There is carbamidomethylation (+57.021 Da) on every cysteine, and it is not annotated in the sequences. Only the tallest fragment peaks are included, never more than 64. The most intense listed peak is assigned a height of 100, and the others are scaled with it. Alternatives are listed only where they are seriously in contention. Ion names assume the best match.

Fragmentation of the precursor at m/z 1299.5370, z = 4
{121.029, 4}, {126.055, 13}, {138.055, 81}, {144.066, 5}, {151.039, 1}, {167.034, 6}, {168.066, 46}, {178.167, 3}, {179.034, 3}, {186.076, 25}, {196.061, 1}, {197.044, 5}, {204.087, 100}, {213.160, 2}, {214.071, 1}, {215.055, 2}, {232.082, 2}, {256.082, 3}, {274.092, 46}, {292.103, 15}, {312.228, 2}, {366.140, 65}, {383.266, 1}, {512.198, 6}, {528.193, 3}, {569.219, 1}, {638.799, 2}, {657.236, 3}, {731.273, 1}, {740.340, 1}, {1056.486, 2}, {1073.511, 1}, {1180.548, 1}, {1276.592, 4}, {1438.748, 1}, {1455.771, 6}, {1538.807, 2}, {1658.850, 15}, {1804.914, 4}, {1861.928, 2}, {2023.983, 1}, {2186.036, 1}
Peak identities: {"138.06": "ox HexNAc fragment", "144.07": "ox HexNAc fragment", "168.07": "ox HexNAc-2H2O", "186.08": "ox HexNAc-H2O", "204.09": "ox HexNAc", "213.16": "b2", "274.09": "ox NeuAc-H2O", "292.10": "ox NeuAc", "312.23": "b3", "366.14": "ox HexHexNAc", "383.27": "b4", "512.20": "ox HexHexNAcFuc", "528.19": "ox Hex2HexNAc", "657.24": "ox HexHexNAcNeuAc", "1056.49": "y10-NH3", "1073.51": "y10", "1455.77": "Y0", "1658.85": "Y1", "1804.91": "Y1+Fuc", "1861.93": "Y2", "2023.98": "Y3", "2186.04": "Y4"}
Peptide call: VLVAPPSEEANTTK carrying about 3738 Da of N-glycan of unsettled composition, taking the precursor as the M+1 isotope peak (prob. 90%)
Neutral mass: 5194.119 Da

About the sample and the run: The sample: organism: Mus musculus; material: brain; treatment: untreated; extract: C18 desalting, MAX then HILIC glycopeptide enrichment. Protease used: trypsin. Mass spectrometer Orbitrap Fusion Lumos, fragmentation HCD.